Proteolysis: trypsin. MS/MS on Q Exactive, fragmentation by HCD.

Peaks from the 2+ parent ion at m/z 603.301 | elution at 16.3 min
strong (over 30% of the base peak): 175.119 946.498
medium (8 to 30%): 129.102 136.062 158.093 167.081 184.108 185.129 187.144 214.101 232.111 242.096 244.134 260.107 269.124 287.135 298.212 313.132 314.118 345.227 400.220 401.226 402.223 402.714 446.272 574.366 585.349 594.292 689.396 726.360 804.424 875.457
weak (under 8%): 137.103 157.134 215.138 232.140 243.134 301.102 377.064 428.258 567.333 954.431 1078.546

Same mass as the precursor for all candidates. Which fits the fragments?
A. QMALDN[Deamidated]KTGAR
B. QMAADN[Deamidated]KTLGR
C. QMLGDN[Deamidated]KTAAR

Answer: B
The matched b and y ions number 4 for A, 11 for B and 3 for C.

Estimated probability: 99%
Peak labels: 175.119 -> y1, 232.140 -> y2, 345.227 -> y3, 446.272 -> y4, 574.366 -> y5, 689.396 -> y6, 804.424 -> y7, 402.714 -> y7++, 875.457 -> y8, 946.498 -> y9, 260.107 -> b2, 158.093 -> y1-NH3, 428.258 -> y4-H2O, 242.096 -> b2-H2O, 313.132 -> b3-H2O, 314.118 -> b3-NH3, 232.111 -> a2, 594.292 -> parent-H2O++, 187.144 -> TL-CO internal, 215.138 -> TL internal